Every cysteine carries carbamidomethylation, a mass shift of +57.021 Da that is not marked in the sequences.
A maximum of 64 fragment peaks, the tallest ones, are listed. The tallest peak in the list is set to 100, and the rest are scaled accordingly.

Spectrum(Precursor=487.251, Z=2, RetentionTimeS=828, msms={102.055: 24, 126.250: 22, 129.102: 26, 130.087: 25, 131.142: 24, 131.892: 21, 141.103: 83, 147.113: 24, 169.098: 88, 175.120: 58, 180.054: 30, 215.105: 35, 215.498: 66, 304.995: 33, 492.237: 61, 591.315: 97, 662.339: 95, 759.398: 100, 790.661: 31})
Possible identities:
  VDPAVETSR (prob. 99%)
Modified residues: none; Theoretical neutral mass: 972.4876 Da; Protein: Dihydropteroate synthase (folP1, P9WND1); Residues: 60-68; Order taken from the database: V1-D2, E6-S8
Marked peaks:
759.398 y7
591.315 y5
662.339 y6
169.098 int PA
141.103 int PA-CO
492.237 y4
175.120 y1
215.105 b2
102.055 imm(E)

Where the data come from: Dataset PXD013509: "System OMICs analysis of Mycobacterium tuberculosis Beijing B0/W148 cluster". organism=Mycobacterium tuberculosis. Sample conditions: material: cells; medium: Middlebrook 7H9 with OADC; extract: whole-cell lysate, in-gel trypsin digest. enzyme=trypsin. The instrument used was Q Exactive.